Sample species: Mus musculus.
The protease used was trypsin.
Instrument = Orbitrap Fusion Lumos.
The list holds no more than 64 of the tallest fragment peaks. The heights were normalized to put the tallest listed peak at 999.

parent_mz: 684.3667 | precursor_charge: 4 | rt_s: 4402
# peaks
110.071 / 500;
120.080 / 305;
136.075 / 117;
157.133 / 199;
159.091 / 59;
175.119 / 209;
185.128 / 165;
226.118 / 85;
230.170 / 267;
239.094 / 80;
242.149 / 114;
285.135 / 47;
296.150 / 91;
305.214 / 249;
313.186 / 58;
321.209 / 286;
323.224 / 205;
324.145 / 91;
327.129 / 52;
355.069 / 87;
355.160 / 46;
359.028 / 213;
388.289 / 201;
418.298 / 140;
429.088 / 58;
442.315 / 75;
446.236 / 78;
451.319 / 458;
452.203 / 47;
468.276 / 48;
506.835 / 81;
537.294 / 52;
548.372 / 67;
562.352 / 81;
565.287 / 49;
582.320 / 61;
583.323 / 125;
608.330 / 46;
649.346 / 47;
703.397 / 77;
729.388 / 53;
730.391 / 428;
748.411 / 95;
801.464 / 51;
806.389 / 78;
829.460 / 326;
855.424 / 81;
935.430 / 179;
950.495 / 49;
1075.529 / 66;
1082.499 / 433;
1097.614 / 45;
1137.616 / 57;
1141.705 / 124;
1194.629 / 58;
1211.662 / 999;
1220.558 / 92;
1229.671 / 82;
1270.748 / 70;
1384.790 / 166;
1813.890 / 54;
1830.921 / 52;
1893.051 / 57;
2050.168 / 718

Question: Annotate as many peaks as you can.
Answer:
* 451.319 = y1
* 442.315 = y2++
* 506.835 = y3++
* 1141.705 = y4
* 1270.748 = y5
* 1384.790 = y6
* 185.128 = b2
* 1075.529 = b9
* 562.352 = y4-H2O++
* 748.411 = y7-NH3++
* 157.133 = a2
* 313.186 = int(ALQ)
* 327.129 = int(PDN)
* 452.203 = int(QWH)
* 565.287 = int(LQWH)
* 110.071 = immonium H
* 120.080 = immonium F
* 159.091 = immonium W
* 305.214 = whole tag

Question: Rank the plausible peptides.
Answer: LALQWHPDNFQNEEEK[TMTpro]K[TMTpro]
ID confidence: confident, 99%

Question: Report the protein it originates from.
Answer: DnaJ homolog subfamily C member 3 (Dnajc3, Q91YW3), residues 417 to 433.

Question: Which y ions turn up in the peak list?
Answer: y1, y2, y3, y4, y5 and y6.

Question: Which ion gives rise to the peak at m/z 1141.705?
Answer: That's y4 at m/z 1141.705, in other words the last 4 residues (EEKK), charge 1+.